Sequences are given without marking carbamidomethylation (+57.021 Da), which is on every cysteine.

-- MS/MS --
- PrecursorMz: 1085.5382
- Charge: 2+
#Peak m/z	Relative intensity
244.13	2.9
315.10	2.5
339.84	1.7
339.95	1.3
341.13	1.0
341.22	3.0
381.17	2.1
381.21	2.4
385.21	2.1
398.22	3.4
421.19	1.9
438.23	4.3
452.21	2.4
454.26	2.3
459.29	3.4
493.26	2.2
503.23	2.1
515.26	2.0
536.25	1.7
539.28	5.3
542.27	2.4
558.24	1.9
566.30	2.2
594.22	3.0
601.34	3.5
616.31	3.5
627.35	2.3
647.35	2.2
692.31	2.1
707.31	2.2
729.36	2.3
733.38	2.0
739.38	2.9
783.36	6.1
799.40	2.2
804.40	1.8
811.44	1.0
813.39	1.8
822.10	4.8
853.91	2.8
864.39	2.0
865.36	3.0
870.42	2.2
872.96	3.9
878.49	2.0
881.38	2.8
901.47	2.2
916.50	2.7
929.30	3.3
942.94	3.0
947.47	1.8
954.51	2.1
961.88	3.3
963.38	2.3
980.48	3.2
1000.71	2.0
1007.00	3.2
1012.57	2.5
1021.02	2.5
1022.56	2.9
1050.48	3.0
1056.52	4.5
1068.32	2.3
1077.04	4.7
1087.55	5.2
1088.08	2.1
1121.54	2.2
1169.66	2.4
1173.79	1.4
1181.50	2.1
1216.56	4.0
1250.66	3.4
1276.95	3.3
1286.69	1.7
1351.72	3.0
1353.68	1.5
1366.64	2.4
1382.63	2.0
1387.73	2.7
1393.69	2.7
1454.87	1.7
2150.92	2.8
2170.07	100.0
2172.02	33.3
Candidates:
* RLDFTGNLIEDIEDGTFSK	90%
Chemical formula: C95H148N24O34; Explained intensity: 38%; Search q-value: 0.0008; Taxon: Homo sapiens
Matched peaks:
m/z 381.21: y3
m/z 385.21: b3
m/z 515.26: b4-NH3
m/z 539.28: y5
m/z 616.31: b5-NH3
m/z 783.36: y7
m/z 804.40: b7
m/z 1012.57: b9-H2O
m/z 1077.04: p-NH3^2
m/z 1387.73: b12
m/z 2170.07: p

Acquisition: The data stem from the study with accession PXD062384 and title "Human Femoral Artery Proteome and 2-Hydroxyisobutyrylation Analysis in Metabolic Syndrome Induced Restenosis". Sampled organism(s): Homo sapiens. Proteins were proteolysed with trypsin. Mass spectrometer used: timsTOF Pro. Peaks come from MaxQuant's processed lists, in which most multiply charged fragments are given as 1+.